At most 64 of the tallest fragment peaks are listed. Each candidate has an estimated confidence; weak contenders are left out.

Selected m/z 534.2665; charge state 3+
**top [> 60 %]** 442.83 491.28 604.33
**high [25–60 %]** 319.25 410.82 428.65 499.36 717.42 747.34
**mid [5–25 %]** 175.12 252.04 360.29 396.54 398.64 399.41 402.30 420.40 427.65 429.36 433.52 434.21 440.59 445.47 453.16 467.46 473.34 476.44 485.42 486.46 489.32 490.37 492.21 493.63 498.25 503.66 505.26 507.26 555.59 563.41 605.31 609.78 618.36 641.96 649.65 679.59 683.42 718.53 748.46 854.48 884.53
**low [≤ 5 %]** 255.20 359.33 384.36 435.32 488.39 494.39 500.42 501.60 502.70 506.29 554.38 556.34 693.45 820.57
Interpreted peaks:
175.12  y1
319.25  y3
359.33  y7^2
428.65  b11^3
434.21  y4
435.32  y4 13C
442.83  b7^2
491.28  y5
499.36  b8^2
604.33  y6
605.31  y6 13C
618.36  b5
641.96  b11^2
717.42  y7
718.53  y7 13C
747.34  b6
748.46  b6 13C
854.48  y8
884.53  b7
Peptide: RVM[Oxidation]SQEHLLGDGSR
Reliability: secure
Monoisotopic mass: 1599.7787 Da
Precursor error: -0.7 ppm
Share of listed intensity explained: 62%
Order not fixed by the main ion series: R1-Q5, G12-S13

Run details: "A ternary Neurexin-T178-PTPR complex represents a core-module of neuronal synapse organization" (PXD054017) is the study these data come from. The study covers Mus musculus and Rattus norvegicus. Sample details: material: brain membrane fraction; treatment: affinity purification with anti-NRX1A; method: Orbitrap Elite, CID top10. Cleaved with trypsin. Fragment masses are of low resolution, good to about 0.5 m/z.